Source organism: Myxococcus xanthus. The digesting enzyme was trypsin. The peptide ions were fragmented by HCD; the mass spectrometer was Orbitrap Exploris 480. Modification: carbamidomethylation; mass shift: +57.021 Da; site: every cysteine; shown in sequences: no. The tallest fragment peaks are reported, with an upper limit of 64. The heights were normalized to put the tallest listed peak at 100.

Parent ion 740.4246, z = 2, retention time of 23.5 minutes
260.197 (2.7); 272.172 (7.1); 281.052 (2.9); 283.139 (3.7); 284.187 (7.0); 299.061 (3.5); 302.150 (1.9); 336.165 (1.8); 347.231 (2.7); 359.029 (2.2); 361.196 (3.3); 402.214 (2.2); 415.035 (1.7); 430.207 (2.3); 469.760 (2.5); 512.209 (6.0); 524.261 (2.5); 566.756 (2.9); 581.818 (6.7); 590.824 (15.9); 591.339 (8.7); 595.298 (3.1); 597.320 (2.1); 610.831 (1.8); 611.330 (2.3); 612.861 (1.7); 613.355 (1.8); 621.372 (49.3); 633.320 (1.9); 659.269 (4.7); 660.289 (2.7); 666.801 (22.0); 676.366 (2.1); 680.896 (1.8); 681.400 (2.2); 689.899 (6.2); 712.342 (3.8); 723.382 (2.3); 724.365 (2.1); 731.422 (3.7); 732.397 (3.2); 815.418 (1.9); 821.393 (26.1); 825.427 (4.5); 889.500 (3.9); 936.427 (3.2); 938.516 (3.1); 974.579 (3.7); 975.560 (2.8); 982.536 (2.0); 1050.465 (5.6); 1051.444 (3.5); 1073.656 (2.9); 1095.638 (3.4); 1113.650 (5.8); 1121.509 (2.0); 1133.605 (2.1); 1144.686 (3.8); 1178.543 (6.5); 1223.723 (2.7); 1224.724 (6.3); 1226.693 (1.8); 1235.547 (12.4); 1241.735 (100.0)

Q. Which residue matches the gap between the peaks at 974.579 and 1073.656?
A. The separation is 99.077, consistent with valine (V) at residue mass 99.068.

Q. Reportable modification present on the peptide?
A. No modifications to list.

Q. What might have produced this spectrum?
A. THPAVNRLPFSLK
Conf.: secure, 99%

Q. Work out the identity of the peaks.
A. y2 (260.197), b6-NH3 2+ (302.150), b3 (336.165), y3 (347.231), b11 2+ (610.831), b11 2+ M+1 (611.330), y11-NH3 2+ (612.861), y11 2+ (621.372), y12-H2O 2+ (680.896), y12-H2O 2+ M+1 (681.400), y12 2+ (689.899), p-H2O 2+ (731.422), b8 (889.500), y8 (974.579), y9 (1073.656), b10 (1133.605), y10 (1144.686), y11-H2O (1223.723), y11-NH3 (1224.724), y11 (1241.735)
Probably mixed in: FPGGANDPEAYWR, 2+, precursor 740.34. Ions: y2 (361.196), b5 (430.207), y3 (524.261), y4 (595.298), y6 (821.393), y8 (1050.465), y11 (1235.547)